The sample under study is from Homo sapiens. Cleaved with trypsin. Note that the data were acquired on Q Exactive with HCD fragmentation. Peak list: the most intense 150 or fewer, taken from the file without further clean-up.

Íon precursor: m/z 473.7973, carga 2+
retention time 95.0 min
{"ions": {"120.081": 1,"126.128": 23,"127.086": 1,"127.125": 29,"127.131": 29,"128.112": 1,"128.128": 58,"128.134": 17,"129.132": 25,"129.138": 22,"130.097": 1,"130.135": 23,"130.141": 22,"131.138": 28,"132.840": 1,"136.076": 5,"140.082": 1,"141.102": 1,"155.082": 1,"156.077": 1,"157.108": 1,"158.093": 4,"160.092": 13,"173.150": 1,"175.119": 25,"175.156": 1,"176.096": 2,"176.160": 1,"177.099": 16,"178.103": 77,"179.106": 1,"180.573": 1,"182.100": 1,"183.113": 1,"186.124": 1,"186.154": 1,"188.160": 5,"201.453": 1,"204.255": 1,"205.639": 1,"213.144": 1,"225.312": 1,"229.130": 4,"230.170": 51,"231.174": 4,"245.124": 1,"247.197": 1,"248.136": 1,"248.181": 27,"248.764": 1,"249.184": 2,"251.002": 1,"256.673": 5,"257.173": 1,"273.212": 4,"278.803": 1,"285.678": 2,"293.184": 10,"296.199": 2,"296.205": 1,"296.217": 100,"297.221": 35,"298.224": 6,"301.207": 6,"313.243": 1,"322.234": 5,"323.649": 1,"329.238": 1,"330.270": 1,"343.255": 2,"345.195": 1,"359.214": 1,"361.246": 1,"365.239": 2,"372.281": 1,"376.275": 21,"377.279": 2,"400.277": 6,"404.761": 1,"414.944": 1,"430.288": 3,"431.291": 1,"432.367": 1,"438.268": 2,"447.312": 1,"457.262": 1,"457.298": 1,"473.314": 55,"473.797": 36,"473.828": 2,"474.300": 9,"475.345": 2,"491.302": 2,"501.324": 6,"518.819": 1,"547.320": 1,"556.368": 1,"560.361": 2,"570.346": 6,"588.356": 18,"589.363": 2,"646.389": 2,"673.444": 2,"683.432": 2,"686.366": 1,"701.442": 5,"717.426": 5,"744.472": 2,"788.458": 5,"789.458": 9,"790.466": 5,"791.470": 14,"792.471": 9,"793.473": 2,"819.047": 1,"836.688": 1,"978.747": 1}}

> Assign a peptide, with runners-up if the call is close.
(tmt)-AVTSIAR
P(correct): 98%

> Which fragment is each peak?
ion	m/z
reporter	128.128
cleaved tag	230.170
prec 2+	473.797
reporter	127.131
reporter	127.125
reporter	131.138
reporter	129.132
y1	175.119
reporter	130.135
reporter	126.128
reporter	130.141
reporter	129.138
b4	588.356
reporter	128.134
prec 2+ M+1	474.300
b1	301.207
b3	501.324
b4-H2O	570.346
b2	400.277
b5	701.442
y1-NH3	158.093
y2-NH3	229.130
a1	273.212
cleaved tag M+1	231.174
y6	646.389
a4	560.361
b4 M+1	589.363
b5-H2O	683.432
a5	673.444
y5	547.320
a2	372.281
y1-H2O	157.108